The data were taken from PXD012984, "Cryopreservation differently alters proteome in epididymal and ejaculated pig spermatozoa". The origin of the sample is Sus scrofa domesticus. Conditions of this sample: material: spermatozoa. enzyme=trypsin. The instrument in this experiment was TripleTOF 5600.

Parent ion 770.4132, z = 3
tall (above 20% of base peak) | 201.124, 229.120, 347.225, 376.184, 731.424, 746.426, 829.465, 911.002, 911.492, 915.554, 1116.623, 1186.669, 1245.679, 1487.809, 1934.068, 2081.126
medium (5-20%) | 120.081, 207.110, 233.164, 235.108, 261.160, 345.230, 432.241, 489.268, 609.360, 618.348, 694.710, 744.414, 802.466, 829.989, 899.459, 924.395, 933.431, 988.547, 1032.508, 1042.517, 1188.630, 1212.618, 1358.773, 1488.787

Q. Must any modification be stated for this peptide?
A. No modifications to list.

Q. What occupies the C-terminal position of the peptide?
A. K = lysine.

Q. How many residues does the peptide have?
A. The peptide is 19 residues long.

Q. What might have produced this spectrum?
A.
#1 DLFLYAVELEKELHYVSLK	highly likely

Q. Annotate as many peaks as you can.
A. 347.225 [y3+]; 609.360 [y5+]; 746.426 [y6+]; 988.547 [y8+]; 1116.623 [y9+]; 1245.679 [y10+]; 1358.773 [y11+]; 1487.809 [y12+]; 744.414 [y12++]; 829.465 [y14++]; 911.002 [y15++]; 1934.068 [y16+]; 2081.126 [y17+]; 229.120 [b2+]; 376.184 [b3+]; 489.268 [b4+]; 201.124 [a2+]; 233.164 [internal LF-CO]; 235.108 [internal YA]; 261.160 [internal LF]; 120.081 [imm(F)]